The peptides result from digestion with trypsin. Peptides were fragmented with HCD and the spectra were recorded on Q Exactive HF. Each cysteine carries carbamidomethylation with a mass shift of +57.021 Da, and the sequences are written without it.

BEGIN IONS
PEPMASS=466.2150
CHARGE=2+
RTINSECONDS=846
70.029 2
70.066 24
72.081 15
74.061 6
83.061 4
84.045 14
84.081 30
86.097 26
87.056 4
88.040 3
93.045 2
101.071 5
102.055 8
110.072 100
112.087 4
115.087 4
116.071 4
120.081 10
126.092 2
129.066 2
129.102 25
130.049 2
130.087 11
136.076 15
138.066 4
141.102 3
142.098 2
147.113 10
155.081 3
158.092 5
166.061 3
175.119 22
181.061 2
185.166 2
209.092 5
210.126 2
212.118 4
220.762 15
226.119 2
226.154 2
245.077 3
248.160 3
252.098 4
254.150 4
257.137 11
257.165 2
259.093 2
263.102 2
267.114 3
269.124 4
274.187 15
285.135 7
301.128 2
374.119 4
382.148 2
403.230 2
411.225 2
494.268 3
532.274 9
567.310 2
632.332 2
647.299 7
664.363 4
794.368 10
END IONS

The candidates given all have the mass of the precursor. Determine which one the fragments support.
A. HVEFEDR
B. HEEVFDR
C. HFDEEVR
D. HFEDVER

(C)
b and y ions matched: 2 for A, 3 for B, 7 for C and 5 for D.

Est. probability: 99%
Fragment assignments:
| m/z | ion |
|---|---|
| 72.08 | imm. V |
| 84.05 | imm. E-H2O |
| 88.04 | imm. D |
| 102.06 | imm. E |
| 110.07 | imm. H |
| 112.09 | imm. R-NH3 |
| 120.08 | imm. F |
| 158.09 | y1-NH3 |
| 175.12 | y1 |
| 245.08 | int. DE |
| 257.14 | a2 |
| 259.09 | int. EE |
| 263.10 | int. FD |
| 274.19 | y2 |
| 285.14 | b2 |
| 374.12 | int. DEE |
| 382.15 | b3-H2O |
| 403.23 | y3 |
| 532.27 | y4 |
| 647.30 | y5 |
| 794.37 | y6 |